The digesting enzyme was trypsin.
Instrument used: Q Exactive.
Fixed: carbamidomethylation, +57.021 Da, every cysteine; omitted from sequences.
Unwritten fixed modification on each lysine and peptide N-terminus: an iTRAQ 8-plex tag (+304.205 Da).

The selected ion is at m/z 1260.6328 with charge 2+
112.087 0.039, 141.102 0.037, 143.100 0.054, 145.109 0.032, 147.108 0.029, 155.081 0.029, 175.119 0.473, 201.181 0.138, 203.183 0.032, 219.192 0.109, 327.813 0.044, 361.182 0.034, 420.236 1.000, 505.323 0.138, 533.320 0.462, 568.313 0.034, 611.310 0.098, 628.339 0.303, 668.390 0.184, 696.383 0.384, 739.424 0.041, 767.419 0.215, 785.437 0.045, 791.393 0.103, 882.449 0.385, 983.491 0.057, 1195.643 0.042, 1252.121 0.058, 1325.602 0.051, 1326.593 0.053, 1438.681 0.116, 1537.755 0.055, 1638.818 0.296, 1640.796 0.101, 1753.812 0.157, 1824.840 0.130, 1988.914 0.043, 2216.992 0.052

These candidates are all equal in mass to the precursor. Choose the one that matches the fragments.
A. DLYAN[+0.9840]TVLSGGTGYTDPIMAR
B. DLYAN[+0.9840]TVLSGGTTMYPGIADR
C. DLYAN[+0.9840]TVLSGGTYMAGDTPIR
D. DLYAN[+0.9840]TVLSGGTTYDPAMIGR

Best fit: B
b and y ion matches: 13 for A, 16 for B, 13 for C and 13 for D.

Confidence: very high, 99%
Marked peaks:
112.087,imm(R-NH3)
155.081,int PG
175.119,y1
361.182,y3
420.236,b1
505.323,a2
533.320,b2
611.310,y6-NH3
628.339,y6
668.390,a3
696.383,b3
739.424,a4
767.419,b4
791.393,y7
882.449,b5
983.491,b6
1195.643,b8
1252.121,prec-NH3²⁺
1325.602,y13
1438.681,y14
1537.755,y15
1638.818,y16
1753.812,y17
1824.840,y18